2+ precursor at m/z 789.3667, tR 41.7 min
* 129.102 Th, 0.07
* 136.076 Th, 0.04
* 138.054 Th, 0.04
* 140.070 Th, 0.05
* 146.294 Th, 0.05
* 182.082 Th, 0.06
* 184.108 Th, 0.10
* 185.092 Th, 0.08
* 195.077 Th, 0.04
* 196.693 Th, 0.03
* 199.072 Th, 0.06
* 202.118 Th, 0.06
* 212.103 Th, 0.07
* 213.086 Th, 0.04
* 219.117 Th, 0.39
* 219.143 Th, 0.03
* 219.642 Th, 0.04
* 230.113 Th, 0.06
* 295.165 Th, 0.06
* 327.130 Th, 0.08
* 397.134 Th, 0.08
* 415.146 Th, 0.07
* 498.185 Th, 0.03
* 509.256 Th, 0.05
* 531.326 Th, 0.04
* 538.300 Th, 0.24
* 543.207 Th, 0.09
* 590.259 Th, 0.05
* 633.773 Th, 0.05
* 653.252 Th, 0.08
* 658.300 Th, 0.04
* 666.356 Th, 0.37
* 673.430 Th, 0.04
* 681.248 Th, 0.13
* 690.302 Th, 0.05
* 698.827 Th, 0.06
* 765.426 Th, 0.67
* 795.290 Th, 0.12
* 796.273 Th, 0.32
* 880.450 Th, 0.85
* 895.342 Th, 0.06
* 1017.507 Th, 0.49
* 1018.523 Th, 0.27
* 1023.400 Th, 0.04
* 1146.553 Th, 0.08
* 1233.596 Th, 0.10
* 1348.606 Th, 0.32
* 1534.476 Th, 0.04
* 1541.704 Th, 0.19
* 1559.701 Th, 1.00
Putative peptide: QTDSEHDVQRSLY
Chance of being right: 99%
Calculated monoisotopic mass: 1576.7118 Da
Matched intensity: 63%
Bond coverage: 10 of 12
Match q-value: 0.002
Protein match: Protocadherin-19 (PCDH19, Q8TAB3)
Position in protein: 914-926
Protein's organism: Homo sapiens
Peak labels: 880.450: y7; 765.426: y6; 1017.507: y8; 666.356: y5; 796.273: b7-NH3; 1348.606: y11; 538.300: y4; 681.248: b6-NH3; 795.290: b7-H2O; 1233.596: y10; 543.207: b5-H2O; 1146.553: y9; 327.130: b3-H2O; 415.146: b4-NH3; 212.103: b2-H2O; 895.342: b8-NH3; 182.082: y1; 698.827: b12²⁺; 230.113: b2; 202.118: a2; 295.165: y2; 690.302: b12-NH3²⁺; 633.773: b11-NH3²⁺; 590.259: b10-NH3²⁺; 509.256: y8²⁺; 1023.400: b9-NH3; 213.086: b2-NH3; 136.076: Imm-Y

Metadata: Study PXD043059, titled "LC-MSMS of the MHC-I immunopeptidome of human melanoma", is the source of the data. Biological source: Homo sapiens. Recorded for this sample: extract: MHC class I immunoprecipitated peptides. There was no protease digestion in this experiment. MS/MS acquired on orbitrap.